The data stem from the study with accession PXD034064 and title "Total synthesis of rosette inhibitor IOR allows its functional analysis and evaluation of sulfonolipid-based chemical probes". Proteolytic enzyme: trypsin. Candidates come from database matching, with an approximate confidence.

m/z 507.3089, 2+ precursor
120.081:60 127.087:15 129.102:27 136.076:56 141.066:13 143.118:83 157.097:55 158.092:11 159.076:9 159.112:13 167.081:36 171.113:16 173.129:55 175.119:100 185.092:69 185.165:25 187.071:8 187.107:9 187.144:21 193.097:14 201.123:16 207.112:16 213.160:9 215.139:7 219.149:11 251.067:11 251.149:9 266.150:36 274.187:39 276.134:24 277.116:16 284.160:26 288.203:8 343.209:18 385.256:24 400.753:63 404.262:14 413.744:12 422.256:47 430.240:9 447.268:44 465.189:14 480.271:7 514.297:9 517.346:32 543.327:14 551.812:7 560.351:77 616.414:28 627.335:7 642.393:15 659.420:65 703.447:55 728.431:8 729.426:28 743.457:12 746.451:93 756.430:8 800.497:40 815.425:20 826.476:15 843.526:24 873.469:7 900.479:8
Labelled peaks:
* 175.119 = y(1)
* 746.451 = y(6)
* 143.118 = a(2)
* 560.351 = y(4)
* 659.420 = y(5)
* 422.256 = y(7)^2
* 447.268 = y(3)
* 266.150 = int(PSV-H2O)
* 729.426 = y(6)-NH3
* 284.160 = int(PSV)
* 171.113 = b(2)
* 826.476 = y(7)-NH3
* 642.393 = y(5)-NH3
* 543.327 = y(4)-NH3
* 413.744 = y(7)-NH3^2
* 158.092 = y(1)-NH3
* 430.240 = y(3)-NH3
Proposed sequence: GLPSVLTK[+43.0058]R - probable, 90%
Modified residues: carbamylation on K8
Molecular formula: C44H80N14O13
Theoretical neutral mass: 1012.6029 Da
Error: +0.3 ppm
Bond coverage: 6 of 8
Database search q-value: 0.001